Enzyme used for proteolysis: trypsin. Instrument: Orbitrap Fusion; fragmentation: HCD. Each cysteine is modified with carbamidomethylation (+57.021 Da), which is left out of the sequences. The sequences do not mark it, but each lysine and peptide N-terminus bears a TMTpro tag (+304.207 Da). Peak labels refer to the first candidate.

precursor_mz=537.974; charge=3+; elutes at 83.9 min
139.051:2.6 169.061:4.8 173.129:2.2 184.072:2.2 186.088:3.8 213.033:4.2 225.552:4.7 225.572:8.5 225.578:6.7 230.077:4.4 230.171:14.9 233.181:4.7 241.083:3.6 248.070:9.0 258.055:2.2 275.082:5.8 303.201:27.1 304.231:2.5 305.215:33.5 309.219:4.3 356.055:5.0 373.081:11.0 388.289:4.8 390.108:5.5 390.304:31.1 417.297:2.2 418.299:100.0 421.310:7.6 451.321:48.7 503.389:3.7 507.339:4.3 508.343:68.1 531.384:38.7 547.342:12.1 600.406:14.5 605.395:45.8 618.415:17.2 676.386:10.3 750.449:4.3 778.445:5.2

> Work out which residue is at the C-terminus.
Lysine, symbol K.

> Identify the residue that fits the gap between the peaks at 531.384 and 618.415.
Observed 87.031, residue mass 87.032, matched to serine (S).

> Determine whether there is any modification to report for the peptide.
The answer is no.

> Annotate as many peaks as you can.
  230.077 internal ND
  248.070 internal SC
  275.082 internal CN
  303.201 y3++
  305.215 intact tag
  390.108 internal CND
  390.304 a1+
  418.299 b1+
  451.321 y1+
  503.389 a2+
  508.343 y2+
  531.384 b2+
  600.406 b3-H2O+
  605.395 y3+
  618.415 b3+
  750.449 a4+
  778.445 b4+

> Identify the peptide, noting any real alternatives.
{"ILSCNDPGK": 0.99}

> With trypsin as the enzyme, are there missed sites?
Zero.

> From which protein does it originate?
TBC1 domain family member 24 (Tbc1d24, A0A0G2K5B0), residues 158 to 166.

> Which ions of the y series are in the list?
y1, y2 and y3.